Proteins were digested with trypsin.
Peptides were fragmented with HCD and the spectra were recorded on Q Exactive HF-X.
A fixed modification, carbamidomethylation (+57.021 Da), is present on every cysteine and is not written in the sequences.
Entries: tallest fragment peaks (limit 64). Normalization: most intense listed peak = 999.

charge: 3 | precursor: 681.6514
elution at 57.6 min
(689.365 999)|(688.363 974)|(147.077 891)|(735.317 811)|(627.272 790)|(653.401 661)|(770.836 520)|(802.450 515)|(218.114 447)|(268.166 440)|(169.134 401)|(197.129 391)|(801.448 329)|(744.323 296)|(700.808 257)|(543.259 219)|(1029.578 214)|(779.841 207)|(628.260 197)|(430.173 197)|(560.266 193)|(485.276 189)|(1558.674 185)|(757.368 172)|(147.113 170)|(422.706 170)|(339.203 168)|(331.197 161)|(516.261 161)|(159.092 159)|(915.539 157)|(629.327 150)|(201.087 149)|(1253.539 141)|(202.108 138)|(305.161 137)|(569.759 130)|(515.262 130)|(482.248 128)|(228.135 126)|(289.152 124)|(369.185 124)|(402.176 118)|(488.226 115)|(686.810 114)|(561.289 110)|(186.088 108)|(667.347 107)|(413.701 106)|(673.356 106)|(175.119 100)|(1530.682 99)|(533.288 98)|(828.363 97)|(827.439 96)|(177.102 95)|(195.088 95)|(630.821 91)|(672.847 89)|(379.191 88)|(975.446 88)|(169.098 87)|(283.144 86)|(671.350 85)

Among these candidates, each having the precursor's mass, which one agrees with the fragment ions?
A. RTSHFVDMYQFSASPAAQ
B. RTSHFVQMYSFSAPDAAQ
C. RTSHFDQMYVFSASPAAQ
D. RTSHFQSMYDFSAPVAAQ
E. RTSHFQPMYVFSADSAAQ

D.

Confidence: 99%
Explained peaks:
m/z 147.077: y1 +Q
m/z 218.114: y2 +A
m/z 289.152: y3 +A
m/z 485.276: y5 +PV
m/z 482.248: b4
m/z 757.368: b6 +FQ
m/z 379.191: b6++
m/z 422.706: b7++ +S
m/z 975.446: b8 +M
m/z 488.226: b8++
m/z 569.759: b9++ +Y
m/z 1253.539: b10 +D
m/z 627.272: b10++
m/z 700.808: b11++ +F
m/z 744.323: b12++ +S
m/z 1558.674: b13 +A
m/z 779.841: b13++
m/z 828.363: b14++ +P
m/z 201.087: y2-NH3
m/z 413.701: b7-H2O++
m/z 735.317: b12-H2O++
m/z 770.836: b13-H2O++
m/z 1530.682: a13
m/z 169.098: int AP
m/z 169.134: int PV-CO
m/z 197.129: int PV
m/z 268.166: int APV
m/z 339.203: int APVA